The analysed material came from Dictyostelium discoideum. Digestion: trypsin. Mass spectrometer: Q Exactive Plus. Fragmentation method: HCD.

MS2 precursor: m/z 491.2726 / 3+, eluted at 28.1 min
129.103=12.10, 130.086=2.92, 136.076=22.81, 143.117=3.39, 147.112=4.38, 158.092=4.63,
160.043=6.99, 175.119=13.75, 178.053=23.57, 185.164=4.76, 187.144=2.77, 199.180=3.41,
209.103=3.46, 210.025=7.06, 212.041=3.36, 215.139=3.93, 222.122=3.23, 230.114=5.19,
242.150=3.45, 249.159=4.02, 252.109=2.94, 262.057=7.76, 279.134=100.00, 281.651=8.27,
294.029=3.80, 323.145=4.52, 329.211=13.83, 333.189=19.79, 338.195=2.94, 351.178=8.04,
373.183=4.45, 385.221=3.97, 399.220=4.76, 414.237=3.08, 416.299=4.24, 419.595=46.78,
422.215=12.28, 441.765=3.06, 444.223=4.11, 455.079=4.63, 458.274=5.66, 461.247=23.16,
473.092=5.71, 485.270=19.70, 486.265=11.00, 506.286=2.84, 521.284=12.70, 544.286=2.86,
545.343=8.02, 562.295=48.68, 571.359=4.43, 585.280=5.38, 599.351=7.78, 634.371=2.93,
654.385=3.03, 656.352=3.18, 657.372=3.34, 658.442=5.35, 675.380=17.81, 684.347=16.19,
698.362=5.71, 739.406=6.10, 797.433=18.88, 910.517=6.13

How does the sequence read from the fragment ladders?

The precursor's neutral mass is 1470.796 Da, given m/z 491.2726 and charge 3+.

y fragments, read from the C-terminus, starting with one water and one proton (19.018):
y1 175.119: +156.101 = R
y3 333.189: +158.070 = a gap that could be A + S, or G + T
y4 461.247: +128.058 = Q
y5 562.295: +101.048 = T
y6 675.380: +113.085 = L/I
Intact peptide (MH+) less the final y ion: 796.42 = residues left unassigned

The b ions, taken from the N-terminus, build up from a proton (1.007):
b 351.178: +350.171 = residues left unassigned
b 422.215: +71.037 = A
b 521.284: +99.069 = V
b 684.347: +163.063 = Y
b 797.433: +113.086 = L/I
b 910.517: +113.084 = L/I

The steps fix [350.171 Da]AVYLLTQ[158.070 Da]R, where a mass stands for residues that they leave open. Leu and Ile weigh the same, so both are written L.

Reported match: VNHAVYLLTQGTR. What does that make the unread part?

350.171 = VNH (calculated 350.170)
158.070 = GT (calculated 158.069)
Peptide mass: 1470.794 Da (calculated).

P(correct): 99%
Fragment assignments: 136.076 is imm. Y | 158.092 is y1-NH3 | 175.119 is y1 | 187.144 is int(LT-CO) | 209.103 is int(HA) | 215.139 is int(LT) | 222.122 is y4-H2O++ | 230.114 is int(TQ) | 252.109 is int(NH) | 281.651 is y5++ | 323.145 is int(NHA) | 333.189 is y3 | 338.195 is y6++ | 351.178 is b3 | 399.220 is b7++ | 422.215 is b4 | 444.223 is y4-NH3 | 461.247 is y4 | 485.270 is p-H2O+++ | 506.286 is b9++ | 521.284 is b5 | 544.286 is y5-H2O | 562.295 is y5 | 656.352 is a6 | 657.372 is y6-H2O | 675.380 is y6 | 684.347 is b6 | 797.433 is b7 | 910.517 is b8